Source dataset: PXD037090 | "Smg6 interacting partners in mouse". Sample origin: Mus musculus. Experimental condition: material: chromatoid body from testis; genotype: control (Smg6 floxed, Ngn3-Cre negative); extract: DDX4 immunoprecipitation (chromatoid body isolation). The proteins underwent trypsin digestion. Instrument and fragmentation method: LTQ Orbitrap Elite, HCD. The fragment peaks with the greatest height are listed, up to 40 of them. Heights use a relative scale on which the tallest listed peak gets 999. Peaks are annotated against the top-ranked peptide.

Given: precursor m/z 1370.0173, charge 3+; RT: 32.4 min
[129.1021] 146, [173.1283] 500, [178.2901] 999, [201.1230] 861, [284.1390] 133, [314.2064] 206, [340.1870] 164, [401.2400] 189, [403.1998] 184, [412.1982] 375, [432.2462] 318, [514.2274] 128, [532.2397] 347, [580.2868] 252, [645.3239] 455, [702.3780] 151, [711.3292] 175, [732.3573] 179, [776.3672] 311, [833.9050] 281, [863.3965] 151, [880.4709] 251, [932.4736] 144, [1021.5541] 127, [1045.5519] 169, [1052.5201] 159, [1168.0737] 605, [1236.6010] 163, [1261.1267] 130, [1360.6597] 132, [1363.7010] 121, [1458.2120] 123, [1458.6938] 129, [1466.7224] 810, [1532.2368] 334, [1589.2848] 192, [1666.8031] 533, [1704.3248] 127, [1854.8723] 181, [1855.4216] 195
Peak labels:
432.2462	y4
880.4709	y8
1052.5201	y10
1666.8031	y15
833.9050	y15 2+
1168.0737	y21 2+
1261.1267	y23 2+
1466.7224	y26 2+
1532.2368	y27 2+
201.1230	b2
314.2064	b3
401.2400	b4
702.3780	b7
932.4736	b9
1045.5519	b10
129.1021	y1-H2O
776.3672	y14-H2O 2+
1458.2120	y26-NH3 2+
173.1283	a2
284.1390	int(PW)
340.1870	int(PLE)
412.1982	int(PWQ)
532.2397	int(PGFTE)
645.3239	int(PGFTEI)
Sequences that fit:
1) TVISPGFTEIMPWQSVPLEESLPTC[Carbamidomethyl]QKGDTFTVGEVK, strong
Modified residues: carbamidomethylation on C25
Mass error: +1.9 ppm
Share of listed intensity explained: 69%
Cleavages seen: 13 of 36
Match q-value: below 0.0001
Species: Mus musculus